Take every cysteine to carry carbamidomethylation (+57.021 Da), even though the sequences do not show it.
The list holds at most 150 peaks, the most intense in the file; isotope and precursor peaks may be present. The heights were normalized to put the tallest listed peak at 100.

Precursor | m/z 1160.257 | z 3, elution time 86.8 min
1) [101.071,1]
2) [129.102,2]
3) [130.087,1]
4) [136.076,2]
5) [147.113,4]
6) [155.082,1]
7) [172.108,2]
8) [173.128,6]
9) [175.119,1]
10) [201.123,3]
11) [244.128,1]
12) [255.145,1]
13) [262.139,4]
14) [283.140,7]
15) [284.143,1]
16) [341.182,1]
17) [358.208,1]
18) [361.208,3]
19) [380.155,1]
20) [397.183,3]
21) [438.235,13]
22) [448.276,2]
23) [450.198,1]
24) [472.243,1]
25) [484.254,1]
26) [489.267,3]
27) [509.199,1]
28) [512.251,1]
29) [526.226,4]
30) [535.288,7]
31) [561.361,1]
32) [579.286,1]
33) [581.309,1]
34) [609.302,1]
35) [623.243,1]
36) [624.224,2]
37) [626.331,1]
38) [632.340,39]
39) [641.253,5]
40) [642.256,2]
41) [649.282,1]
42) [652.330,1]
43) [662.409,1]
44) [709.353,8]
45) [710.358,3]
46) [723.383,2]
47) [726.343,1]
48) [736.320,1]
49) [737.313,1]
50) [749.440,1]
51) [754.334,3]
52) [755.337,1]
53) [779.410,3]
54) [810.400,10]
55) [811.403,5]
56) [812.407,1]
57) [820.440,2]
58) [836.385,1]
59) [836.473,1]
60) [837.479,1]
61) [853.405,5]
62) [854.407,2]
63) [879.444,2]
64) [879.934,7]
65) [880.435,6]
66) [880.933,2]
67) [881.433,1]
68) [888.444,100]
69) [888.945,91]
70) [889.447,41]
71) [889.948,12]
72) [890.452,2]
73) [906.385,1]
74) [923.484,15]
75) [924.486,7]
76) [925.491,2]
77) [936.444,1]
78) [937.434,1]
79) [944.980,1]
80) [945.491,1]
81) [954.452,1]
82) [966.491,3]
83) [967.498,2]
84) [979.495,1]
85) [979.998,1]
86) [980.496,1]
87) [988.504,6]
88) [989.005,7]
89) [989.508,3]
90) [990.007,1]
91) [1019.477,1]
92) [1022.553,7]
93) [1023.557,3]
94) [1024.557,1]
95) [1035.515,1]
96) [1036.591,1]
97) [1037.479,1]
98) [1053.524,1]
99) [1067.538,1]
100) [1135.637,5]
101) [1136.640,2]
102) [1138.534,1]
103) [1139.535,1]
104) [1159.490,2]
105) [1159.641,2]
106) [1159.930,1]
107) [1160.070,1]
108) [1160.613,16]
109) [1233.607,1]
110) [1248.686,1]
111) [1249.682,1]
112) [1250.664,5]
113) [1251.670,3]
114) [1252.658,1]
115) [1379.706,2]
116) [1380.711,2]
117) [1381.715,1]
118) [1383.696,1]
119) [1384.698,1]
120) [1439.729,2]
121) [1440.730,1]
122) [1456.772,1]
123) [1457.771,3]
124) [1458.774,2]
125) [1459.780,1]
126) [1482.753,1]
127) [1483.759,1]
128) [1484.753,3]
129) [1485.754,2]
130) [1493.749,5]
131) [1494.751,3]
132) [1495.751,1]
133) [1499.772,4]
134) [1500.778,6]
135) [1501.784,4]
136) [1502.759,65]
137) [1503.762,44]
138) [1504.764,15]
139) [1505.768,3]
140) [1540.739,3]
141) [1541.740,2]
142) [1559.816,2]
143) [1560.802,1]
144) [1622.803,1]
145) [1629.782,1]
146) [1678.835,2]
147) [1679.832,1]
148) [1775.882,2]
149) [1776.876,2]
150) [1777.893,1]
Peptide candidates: {"[+42.0106]-GDNKYMHLKVFKSLPGQNEDLVLTGYQVDK": "98%"}
Protein match: Cystatin-A (CSTA, P01040); Location: 60-89; Protein's organism: Homo sapiens; Observed mass: 3477.749 Da; Order not shown by the fragments: G1-K12, G16-Q17
Peak assignments: Imm-Q (101.071), y1-H2O (129.102), y1-NH3 (130.087), Imm-Y (136.076), y1 (147.113), internal PG (155.082), internal SL-CO (173.128), internal SL (201.123), y2-H2O (244.128), y2 (262.139), internal PGQ (283.140), internal PGQ 13C (284.143), y3 (361.208), internal PGQN (397.183), internal TGYQ (450.198), y4-NH3 (472.243), y4 (489.267), internal PGQNE (526.226), internal PGQNED (641.253), internal PGQNED 13C (642.256), y5 (652.330), y6 (709.353), y6 13C (710.358), y7 (810.400), y7 13C (811.403), y7 13C2 (812.407), y16-H2O^2 (879.444), y16-NH3^2 (879.934), y16-NH3^2 13C (880.435), y16-NH3^2 13C2 (880.933), y16-NH3^2 13C3 (881.433), y16^2 (888.444), y16^2 13C (888.945), y16^2 13C2 (889.447), y16^2 13C3 (889.948), y8 (923.484), y8 13C (924.486), y8 13C2 (925.491), y17^2 (944.980), y18-H2O^2 (979.495), y18-H2O^2 13C (979.998), y18-H2O^2 13C2 (980.496), y18^2 (988.504), y18^2 13C (989.005), y18^2 13C2 (989.508), y18^2 13C3 (990.007), y9 (1022.553), y9 13C (1023.557), y9 13C2 (1024.557), y10 (1135.637), y10 13C (1136.640), y11 (1250.664), y11 13C (1251.670), y12 (1379.706), y12 13C (1380.711), y12 13C2 (1381.715), y13 (1493.749), y13 13C (1494.751), y13 13C2 (1495.751), y15 (1678.835), y15 13C (1679.832), y16 (1775.882), y16 13C (1776.876), y16 13C2 (1777.893)

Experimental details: The specimen is from Homo sapiens. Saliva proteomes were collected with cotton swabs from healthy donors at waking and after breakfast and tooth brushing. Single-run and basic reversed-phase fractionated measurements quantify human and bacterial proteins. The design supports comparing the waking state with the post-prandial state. Recorded for this sample: material: saliva; clinical group: healthy; fraction: 6. Fragmentation mode: HCD.